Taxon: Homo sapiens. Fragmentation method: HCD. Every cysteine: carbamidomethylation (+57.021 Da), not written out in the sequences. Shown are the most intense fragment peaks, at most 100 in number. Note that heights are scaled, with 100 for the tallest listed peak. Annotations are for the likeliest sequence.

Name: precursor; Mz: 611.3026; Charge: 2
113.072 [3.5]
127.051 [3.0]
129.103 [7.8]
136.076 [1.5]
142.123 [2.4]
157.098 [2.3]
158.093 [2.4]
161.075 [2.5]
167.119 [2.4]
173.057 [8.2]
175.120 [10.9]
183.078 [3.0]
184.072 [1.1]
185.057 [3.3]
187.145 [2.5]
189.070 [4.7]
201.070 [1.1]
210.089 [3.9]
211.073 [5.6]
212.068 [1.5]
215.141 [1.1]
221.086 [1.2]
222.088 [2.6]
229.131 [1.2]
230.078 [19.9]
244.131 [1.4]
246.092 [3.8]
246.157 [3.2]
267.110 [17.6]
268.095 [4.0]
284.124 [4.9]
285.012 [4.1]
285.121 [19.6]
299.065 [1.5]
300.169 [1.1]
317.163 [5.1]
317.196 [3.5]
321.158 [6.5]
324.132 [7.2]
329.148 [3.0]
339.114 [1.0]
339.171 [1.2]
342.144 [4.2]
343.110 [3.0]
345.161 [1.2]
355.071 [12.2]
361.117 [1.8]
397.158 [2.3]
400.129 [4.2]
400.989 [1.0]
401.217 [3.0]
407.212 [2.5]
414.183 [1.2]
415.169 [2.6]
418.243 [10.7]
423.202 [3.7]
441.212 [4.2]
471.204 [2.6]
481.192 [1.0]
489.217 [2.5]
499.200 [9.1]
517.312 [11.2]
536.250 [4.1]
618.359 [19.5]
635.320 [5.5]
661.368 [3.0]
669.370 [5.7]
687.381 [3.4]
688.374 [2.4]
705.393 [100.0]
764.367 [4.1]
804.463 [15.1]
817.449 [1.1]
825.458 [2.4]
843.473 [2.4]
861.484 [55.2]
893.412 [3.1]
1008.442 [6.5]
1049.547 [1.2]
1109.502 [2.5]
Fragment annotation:
  175.120 y1
  246.157 y2
  317.196 y3
  418.243 y4
  517.312 y5
  618.359 y6
  705.393 y7
  804.463 y8
  861.484 y9
  1049.547 y11
  173.057 b2
  230.078 b3
  361.117 b4
  158.093 y1-17
  229.131 y2-17
  300.169 y3-17
  401.217 y4-17
  687.381 y7-18
  843.473 y9-18
  212.068 b3-18
  343.110 b4-18
  400.129 b5-18
  499.200 b6-18
  129.103 int(GV-28)
  157.098 int(GV)
  161.075 int(GM-28)
  189.070 int(GM)
  244.131 int(GVS)
  246.092 int(GMG)
  345.161 int(GMGV)
Possible sequences: {"GDGMGVSTVTAAR": "99%"}
PTMs: none
Precursor mass error: +7.1 ppm
Share of listed intensity explained: 62%
Backbone bonds with an ion: 11 of 12
Residues whose order the peaks leave open: G1-D2